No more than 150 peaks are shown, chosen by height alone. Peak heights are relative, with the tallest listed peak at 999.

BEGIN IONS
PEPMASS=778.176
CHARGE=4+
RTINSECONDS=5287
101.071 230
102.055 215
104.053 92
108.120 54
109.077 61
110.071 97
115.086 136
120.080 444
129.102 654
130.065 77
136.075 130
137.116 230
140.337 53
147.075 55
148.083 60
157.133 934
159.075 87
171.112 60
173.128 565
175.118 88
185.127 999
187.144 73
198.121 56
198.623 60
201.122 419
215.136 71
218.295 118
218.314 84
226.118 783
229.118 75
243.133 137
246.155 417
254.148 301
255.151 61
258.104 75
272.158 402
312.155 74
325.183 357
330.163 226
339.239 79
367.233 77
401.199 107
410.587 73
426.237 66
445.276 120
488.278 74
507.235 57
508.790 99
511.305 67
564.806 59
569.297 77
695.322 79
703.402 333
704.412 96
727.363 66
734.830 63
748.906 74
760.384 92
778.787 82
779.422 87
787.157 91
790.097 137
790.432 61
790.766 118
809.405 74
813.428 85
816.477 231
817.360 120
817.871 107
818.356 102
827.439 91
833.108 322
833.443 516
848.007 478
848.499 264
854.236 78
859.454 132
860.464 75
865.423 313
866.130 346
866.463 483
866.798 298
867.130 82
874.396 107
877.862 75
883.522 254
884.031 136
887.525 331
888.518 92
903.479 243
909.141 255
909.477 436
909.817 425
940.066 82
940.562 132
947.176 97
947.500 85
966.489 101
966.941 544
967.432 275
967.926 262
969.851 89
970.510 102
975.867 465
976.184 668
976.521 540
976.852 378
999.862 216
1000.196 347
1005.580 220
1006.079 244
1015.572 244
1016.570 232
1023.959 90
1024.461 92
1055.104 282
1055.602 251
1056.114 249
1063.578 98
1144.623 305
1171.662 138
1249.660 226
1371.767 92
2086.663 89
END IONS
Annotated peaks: imm(Q) (101.071); imm(E) (102.055); a2 (157.133); y1 (175.118); b2 (185.127); y2 (246.155); b3-H2O (254.148); b3-H2O iso1 (255.151); b3 (272.158); SLE-H2O internal (312.155); SLE internal (330.163); b4-H2O (367.233); ASLE internal (401.199); y4 (488.278); y6 (703.402); b14++ (748.906); y21+++ (790.097); y21+++ iso1 (790.432); y21+++ iso2 (790.766); y7 (816.477); y22+++ (833.108); y22+++ iso1 (833.443); y23+++ (866.130); y23+++ iso1 (866.463); y23+++ iso2 (866.798); y23+++ iso3 (867.130); y8 (887.525); y24+++ (909.141); y24+++ iso1 (909.477); y24+++ iso2 (909.817); b9-H2O (966.489); y26+++ (975.867); y9 (1015.572); y9 iso1 (1016.570); y19++ (1063.578); y10 (1144.623)
Putative peptide: IASLEVENQSLRGVVQELQ(deam)QAISKLEAR (0.75) or IASLEVENQSLRGVVQELQQ(deam)AISKLEAR (0.20)
The doubt is over which residue is modified.
Protein: Elongation factor 1-delta (EEF1D, P29692); Protein positions: 84-111

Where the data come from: Species sampled: Homo sapiens. Sample conditions: material: cell lysate; method: SILAC, Q Exactive; silac pair: MCF-10A vs MCF-7. Digested with trypsin. Acquired with HCD fragmentation.